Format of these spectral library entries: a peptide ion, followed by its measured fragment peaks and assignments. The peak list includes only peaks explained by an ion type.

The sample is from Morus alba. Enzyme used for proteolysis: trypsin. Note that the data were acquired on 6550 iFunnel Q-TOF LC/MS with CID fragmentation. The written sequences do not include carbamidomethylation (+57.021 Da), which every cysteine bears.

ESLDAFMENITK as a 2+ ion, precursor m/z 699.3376
86.096	100 (Imm-L/I)
102.053	36 (a1)
217.082	94 (b2)
248.159	46 (y2)
427.175	41 (b4-H2O)
475.286	24 (y4)
498.217	37 (b5-H2O)
534.750	28 (y9++)
663.301	37 (b6)
735.366	85 (y6)
882.441	74 (y7)
953.458	47 (y8)
1068.504	47 (y9)
Estimated confidence: very high, 99%

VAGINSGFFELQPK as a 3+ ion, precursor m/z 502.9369
70.064	19 (Imm-P)
72.080	26 (Imm-V)
86.096	70 (Imm-L/I)
120.080	100 (Imm-F)
143.115	17 (a2)
171.112	31 (b2)
202.081	15 (internal-NS)
243.154	12 (y4++)
244.168	56 (y2)
372.225	21 (y3)
485.306	23 (y4)
599.322	16 (b7)
614.345	30 (y5)
695.860	16 (y13-NH3++)
761.414	23 (y6)
Estimated confidence: very high, 99%